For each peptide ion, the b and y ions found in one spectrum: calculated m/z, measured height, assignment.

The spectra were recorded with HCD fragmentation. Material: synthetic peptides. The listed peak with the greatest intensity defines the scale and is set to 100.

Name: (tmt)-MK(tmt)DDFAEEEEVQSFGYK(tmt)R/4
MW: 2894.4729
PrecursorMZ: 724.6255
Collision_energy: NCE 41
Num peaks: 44
175.119 23 y1
359.738 4 b2²⁺
361.211 8 b1
376.734 3 y4²⁺
417.251 37 b3²⁺
450.269 4 y5²⁺
474.765 100 b4²⁺
493.785 5 y6²⁺
532.377 2 y2
548.299 17 b5²⁺
557.814 6 y7²⁺
583.818 22 b6²⁺
607.348 13 y8²⁺
648.339 35 b7²⁺
671.869 8 y9²⁺
695.440 1 y3
712.860 36 b8²⁺
736.391 8 y10²⁺
752.462 7 y4
777.382 36 b9²⁺
800.912 7 y11²⁺
833.496 2 b3
841.903 28 b10²⁺
845.764 2 y17³⁺
865.433 5 y12²⁺
891.437 4 b11²⁺
899.530 6 y5
900.952 5 y13²⁺
907.794 6 b17³⁺
948.522 5 b4
955.466 2 b12²⁺
974.486 8 y14²⁺
986.562 12 y6
1032.000 3 y15²⁺
1089.513 1 y16²⁺
1095.591 2 b5
1114.621 9 y7
1166.628 2 b6
1213.689 5 y8
1295.671 2 b7
1342.732 3 y9
1424.713 1 b8
1471.774 2 y10
1600.817 1 y11

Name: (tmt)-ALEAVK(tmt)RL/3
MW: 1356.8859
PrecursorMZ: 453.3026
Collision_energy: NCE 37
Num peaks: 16
132.102 4 y1
288.203 6 y2
301.207 36 b1
323.234 1 y3²⁺
372.768 3 y4²⁺
408.287 69 y5²⁺
414.291 53 b2
472.808 19 y6²⁺
529.350 21 y7²⁺
535.852 61 b6²⁺
543.334 100 b3
614.371 66 b4
645.461 1 y3
713.440 11 b5
815.566 1 y5
944.609 3 y6

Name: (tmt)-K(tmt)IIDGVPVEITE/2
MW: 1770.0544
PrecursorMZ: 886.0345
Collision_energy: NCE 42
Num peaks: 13
148.060 22 y1
249.108 44 y2
542.860 100 b6²⁺
587.428 66 b1
591.387 20 b7²⁺
640.921 11 b8²⁺
700.512 23 b2
705.442 5 b9²⁺
813.596 11 b3
928.623 48 b4
985.645 48 b5
1084.713 25 b6
1280.834 2 b8

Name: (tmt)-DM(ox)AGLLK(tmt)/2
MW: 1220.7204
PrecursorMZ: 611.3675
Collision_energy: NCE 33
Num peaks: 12
345.197 100 b1
376.276 95 y1
489.360 53 y2
492.233 21 b2
563.270 23 b3
602.444 13 y3
620.291 12 b4
659.465 49 y4
730.502 50 y5
733.375 21 b5
846.459 22 b6
877.538 21 y6

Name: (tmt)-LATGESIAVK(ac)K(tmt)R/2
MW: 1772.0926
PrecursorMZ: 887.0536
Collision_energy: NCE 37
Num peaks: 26
175.119 70 y1
343.254 100 b1
414.291 60 b2
515.339 32 b3
532.377 8 y2
536.856 7 y7²⁺
572.361 12 b4
629.888 2 y9²⁺
680.411 3 y10²⁺
701.403 24 b5
702.482 9 y3
715.930 5 y11²⁺
788.435 22 b6
799.998 11 b11²⁺
801.551 9 y4
872.588 18 y5
901.519 15 b7
972.556 18 b8
985.672 6 y6
1071.625 12 b9
1072.704 25 y7
1241.730 12 b10
1258.768 22 y9
1359.816 24 y10
1430.853 29 y11
1598.988 11 b11

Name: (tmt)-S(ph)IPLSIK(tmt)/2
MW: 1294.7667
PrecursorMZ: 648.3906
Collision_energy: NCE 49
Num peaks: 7
376.276 100 y1
397.169 40 b1
489.360 31 y2
576.392 52 y3
689.476 12 y4
786.529 35 y5
899.613 2 y6

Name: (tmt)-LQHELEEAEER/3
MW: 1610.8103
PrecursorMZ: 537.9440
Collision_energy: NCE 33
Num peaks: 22
175.119 12 y1
304.162 22 y2
304.690 55 b3²⁺
343.254 9 b1
369.211 100 b4²⁺
425.753 20 b5²⁺
433.204 6 y3
471.313 60 b2
490.274 16 b6²⁺
504.241 19 y4
554.795 12 b7²⁺
571.260 3 y9²⁺
590.314 5 b8²⁺
608.372 23 b3
633.284 24 y5
654.835 2 b9²⁺
719.357 1 b10²⁺
737.414 8 b4
762.326 37 y6
850.498 1 b5
875.411 36 y7
1004.453 11 y8

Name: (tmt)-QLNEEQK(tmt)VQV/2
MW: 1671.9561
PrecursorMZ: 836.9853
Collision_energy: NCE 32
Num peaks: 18
246.145 2 y2
345.213 1 y3
358.229 47 b1
471.313 23 b2
585.356 13 b3
664.882 57 b7²⁺
702.471 12 y4
714.417 100 b8²⁺
778.446 83 b9²⁺
830.530 16 y5
843.441 17 b5
959.572 11 y6
971.500 10 b6
1088.615 6 y7
1202.658 11 y8
1315.742 17 y9
1328.757 1 b7
1427.826 1 b8

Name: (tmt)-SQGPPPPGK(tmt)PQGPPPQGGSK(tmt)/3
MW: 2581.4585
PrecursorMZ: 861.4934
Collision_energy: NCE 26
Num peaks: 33
317.202 8 b1
376.276 6 y1
445.261 18 b2
450.261 3 y7²⁺
498.787 22 y8²⁺
502.282 31 b3
520.329 4 y3
527.298 6 y9²⁺
577.351 11 y4
599.335 8 b4
639.854 31 y11²⁺
652.890 100 b9²⁺
696.388 5 b5
765.446 36 b11²⁺
793.441 6 b6
793.956 49 b12²⁺
802.462 12 y6
818.483 6 y12²⁺
842.483 18 b13²⁺
895.520 7 y14²⁺
899.515 18 y7
944.046 19 y15²⁺
992.573 18 y16²⁺
996.568 27 y8
1003.565 9 b16²⁺
1041.099 29 y17²⁺
1053.589 21 y9
1069.610 20 y18²⁺
1104.102 4 b19²⁺
1133.639 6 y19²⁺
1278.700 37 y11
1304.773 13 b9
1586.906 8 b12

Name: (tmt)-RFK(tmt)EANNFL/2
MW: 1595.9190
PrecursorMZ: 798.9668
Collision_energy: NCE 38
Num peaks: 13
279.170 7 y2
386.271 16 b1
510.324 32 b4²⁺
533.340 5 b2
545.842 10 b5²⁺
602.864 34 b6²⁺
659.885 100 b7²⁺
733.419 29 b8²⁺
1019.640 3 b4
1064.594 4 y7
1204.720 4 b6
1211.662 6 y8
1318.763 4 b7

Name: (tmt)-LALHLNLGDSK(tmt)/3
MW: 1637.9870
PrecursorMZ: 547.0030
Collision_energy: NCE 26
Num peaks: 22
332.721 64 b4²⁺
374.724 3 y5²⁺
376.276 9 y1
389.263 29 b5²⁺
414.291 4 b2
431.745 2 y6²⁺
446.284 100 b6²⁺
463.308 30 y2
488.287 5 y7²⁺
502.826 50 b7²⁺
527.375 26 b3
531.337 21 b8²⁺
556.817 2 y8²⁺
578.335 19 y3
588.851 17 b9²⁺
632.367 3 b10²⁺
635.356 82 y4
664.434 23 b4
748.440 30 y5
777.518 5 b5
862.483 36 y6
975.567 6 y7

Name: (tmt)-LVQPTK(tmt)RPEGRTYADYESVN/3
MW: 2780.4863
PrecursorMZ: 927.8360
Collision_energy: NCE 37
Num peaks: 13
133.061 52 y1
232.129 19 y2
343.254 100 b1
442.323 48 b2
563.373 11 b6²⁺
570.381 56 b3
641.424 37 b7²⁺
754.472 48 b9²⁺
861.033 7 b11²⁺
1086.120 19 b15²⁺
1220.127 11 y19²⁺
1232.173 11 b17²⁺
1274.565 15 y11